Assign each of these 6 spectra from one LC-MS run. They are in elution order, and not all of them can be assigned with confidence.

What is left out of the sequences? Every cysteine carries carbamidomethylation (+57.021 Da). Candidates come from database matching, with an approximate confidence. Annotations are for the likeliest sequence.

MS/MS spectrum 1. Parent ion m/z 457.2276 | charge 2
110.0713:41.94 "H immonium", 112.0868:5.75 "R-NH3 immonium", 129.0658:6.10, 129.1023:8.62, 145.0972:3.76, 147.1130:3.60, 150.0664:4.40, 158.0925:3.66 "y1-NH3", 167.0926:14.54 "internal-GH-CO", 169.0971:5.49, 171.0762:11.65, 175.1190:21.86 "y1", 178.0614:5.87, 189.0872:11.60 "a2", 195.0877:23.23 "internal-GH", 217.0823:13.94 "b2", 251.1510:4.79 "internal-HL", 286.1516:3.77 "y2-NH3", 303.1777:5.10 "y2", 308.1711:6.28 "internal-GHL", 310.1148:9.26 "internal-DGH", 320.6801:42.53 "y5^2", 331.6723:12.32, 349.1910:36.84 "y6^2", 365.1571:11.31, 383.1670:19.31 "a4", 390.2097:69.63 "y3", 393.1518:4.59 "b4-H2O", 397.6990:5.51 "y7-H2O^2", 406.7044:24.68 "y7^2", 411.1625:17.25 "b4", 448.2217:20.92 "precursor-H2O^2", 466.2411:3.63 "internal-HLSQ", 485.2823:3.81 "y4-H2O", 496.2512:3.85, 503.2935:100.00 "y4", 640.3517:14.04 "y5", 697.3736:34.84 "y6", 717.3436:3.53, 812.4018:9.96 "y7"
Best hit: TDGHLSQR
ID confidence: very strong, 99%

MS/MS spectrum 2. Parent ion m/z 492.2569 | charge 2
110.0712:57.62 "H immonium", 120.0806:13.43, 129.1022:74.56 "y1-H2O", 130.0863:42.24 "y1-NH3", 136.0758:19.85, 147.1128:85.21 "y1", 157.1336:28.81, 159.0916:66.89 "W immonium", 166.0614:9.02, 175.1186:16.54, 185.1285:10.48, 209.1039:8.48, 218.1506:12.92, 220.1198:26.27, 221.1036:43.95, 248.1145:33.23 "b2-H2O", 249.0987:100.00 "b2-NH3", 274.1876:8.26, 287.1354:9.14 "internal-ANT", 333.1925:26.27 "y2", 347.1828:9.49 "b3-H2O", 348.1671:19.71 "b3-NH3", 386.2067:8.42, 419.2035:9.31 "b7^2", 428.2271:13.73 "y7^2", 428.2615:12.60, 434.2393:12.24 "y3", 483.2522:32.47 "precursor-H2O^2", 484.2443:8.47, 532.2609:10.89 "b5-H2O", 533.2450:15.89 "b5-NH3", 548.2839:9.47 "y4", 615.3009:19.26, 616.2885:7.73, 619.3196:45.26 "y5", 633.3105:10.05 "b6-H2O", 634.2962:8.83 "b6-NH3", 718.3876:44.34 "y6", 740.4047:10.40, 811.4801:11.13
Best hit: QHVANTWK
ID confidence: very strong, 99%

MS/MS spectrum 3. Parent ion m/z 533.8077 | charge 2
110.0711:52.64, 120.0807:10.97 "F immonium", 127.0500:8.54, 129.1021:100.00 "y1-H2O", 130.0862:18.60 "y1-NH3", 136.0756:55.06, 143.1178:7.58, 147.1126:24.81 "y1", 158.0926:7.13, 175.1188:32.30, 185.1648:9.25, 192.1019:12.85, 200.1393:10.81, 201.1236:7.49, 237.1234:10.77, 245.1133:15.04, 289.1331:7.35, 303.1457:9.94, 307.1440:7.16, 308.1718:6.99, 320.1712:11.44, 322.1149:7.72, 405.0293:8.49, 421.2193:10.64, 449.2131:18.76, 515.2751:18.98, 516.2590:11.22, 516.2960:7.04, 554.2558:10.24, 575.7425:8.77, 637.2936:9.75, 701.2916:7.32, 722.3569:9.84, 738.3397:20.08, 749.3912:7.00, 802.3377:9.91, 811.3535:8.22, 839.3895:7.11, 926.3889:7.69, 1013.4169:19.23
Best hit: KGCFVSLKK
ID confidence: weak, 60%
Alternatives: none of these (weak, 40%)

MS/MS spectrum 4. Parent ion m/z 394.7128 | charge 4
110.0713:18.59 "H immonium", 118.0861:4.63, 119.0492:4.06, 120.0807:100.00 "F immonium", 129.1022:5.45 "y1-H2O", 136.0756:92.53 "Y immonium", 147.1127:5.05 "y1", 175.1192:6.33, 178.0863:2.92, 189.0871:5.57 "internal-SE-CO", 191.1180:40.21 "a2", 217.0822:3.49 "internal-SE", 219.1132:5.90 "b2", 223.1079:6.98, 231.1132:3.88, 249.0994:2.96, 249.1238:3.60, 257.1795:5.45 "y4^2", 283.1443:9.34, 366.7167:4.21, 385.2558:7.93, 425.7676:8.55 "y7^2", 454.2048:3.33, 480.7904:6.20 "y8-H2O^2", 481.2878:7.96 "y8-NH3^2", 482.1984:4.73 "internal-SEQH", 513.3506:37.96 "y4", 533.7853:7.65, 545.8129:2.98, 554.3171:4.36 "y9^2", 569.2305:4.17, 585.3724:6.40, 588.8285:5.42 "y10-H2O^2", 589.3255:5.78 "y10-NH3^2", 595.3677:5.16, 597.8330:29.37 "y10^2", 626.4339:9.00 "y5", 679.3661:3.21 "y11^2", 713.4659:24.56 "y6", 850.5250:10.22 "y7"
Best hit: AFYSEQHSLPIRK
ID confidence: very strong, 99%

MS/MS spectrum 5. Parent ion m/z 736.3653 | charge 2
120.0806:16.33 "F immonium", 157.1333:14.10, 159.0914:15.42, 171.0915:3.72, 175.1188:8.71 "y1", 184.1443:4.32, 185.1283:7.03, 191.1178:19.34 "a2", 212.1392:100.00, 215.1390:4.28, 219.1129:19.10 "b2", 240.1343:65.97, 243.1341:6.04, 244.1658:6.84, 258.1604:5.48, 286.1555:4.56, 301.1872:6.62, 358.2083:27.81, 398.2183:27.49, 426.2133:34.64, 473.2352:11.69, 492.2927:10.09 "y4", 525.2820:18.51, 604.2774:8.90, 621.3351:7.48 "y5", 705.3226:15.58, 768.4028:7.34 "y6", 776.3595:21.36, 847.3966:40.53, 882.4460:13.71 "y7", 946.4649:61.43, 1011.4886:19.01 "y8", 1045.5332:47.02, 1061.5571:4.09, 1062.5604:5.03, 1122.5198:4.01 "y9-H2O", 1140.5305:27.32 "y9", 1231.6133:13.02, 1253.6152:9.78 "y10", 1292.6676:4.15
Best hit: AFIEENFEGFIR
ID confidence: very strong, 99%

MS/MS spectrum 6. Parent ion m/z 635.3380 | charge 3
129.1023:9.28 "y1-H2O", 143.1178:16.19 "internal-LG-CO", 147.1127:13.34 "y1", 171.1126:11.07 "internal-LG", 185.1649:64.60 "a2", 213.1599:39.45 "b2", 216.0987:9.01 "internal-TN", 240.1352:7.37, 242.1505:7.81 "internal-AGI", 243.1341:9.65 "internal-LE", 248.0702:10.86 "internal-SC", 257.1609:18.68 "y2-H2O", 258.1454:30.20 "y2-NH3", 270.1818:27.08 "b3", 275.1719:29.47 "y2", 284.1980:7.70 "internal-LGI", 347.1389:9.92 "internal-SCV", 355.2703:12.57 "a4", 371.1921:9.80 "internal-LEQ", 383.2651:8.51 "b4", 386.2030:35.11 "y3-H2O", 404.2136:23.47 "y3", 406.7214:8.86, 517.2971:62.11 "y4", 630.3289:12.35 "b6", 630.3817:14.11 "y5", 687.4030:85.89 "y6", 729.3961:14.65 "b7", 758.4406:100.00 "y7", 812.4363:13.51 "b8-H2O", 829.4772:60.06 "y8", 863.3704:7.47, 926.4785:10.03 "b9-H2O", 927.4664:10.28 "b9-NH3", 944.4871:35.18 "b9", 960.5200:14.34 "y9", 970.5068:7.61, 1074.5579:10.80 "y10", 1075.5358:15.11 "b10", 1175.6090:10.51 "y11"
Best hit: VLGISCVTNMAAGILEQK
ID confidence: very strong, 99%

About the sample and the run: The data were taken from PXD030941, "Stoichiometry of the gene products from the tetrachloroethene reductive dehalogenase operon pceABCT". Sample organism: Dehalobacter restrictus. Cleavage enzyme: trypsin. Spectra were recorded on Orbitrap Exploris 480 using HCD fragmentation.